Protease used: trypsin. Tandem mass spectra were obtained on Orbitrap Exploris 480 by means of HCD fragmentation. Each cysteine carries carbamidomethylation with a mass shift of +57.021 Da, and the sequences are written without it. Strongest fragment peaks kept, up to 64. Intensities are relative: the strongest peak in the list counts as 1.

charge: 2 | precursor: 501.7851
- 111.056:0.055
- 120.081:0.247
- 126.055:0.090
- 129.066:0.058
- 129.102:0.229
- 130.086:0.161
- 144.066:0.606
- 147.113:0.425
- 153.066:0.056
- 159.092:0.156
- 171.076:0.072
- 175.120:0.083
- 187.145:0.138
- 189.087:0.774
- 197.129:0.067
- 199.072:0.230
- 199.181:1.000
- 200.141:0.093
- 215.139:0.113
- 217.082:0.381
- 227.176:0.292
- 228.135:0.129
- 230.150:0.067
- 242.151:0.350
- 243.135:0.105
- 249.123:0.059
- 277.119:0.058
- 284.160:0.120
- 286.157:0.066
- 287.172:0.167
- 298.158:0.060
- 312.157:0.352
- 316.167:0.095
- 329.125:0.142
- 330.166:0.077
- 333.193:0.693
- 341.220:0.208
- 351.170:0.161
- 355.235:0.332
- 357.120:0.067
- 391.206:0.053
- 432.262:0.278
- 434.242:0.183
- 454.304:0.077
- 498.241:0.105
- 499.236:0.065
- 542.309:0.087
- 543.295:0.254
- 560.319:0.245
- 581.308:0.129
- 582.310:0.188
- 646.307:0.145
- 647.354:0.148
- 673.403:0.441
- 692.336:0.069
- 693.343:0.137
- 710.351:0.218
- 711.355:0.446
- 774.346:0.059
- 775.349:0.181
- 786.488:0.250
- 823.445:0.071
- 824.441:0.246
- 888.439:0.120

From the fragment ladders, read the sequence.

The neutral mass is 1001.556 Da for the 2+ precursor at m/z 501.7851.

y ladder, starting at 19.018 for water plus a proton, read from the C-terminus:
y1 147.113: +128.095 = K
y2 333.193: +186.080 = W
y3 432.262: +99.069 = V
y4 560.319: +128.057 = Q
y5 673.403: +113.084 = L/I
y6 786.488: +113.085 = L/I
Last y ion to MH+: 216.07 = a gap, perhaps D + T, or E + S

From a start of one proton (1.007), the b ions read from the N-terminal end:
b2 217.082: +216.075 = a gap, perhaps D + T, or E + S
b3 330.166: +113.084 = L/I

Combined: <216.075>LLQVWK. These steps give only the mass of each gap. I and L are not distinguished.

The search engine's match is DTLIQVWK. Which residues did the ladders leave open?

DT accounts for the 216.075 gap (calc. 216.075).
Total: 1001.555 Da calculated, 1001.556 Da from the precursor.

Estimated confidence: 99%
Assigned peaks:
- y1, 147.113
- y2, 333.193
- y3, 432.262
- y4, 560.319
- y5, 673.403
- y6, 786.488
- b2, 217.082
- b3, 330.166
- y1-H2O, 129.102
- y1-NH3, 130.086
- y2-NH3, 316.167
- y4-H2O, 542.309
- y4-NH3, 543.295
- b2-H2O, 199.072
- b3-H2O, 312.157
- a2, 189.087
- internal IQV, 341.220
- internal LIQ, 355.235
- internal LIQV, 454.304
- immonium W, 159.092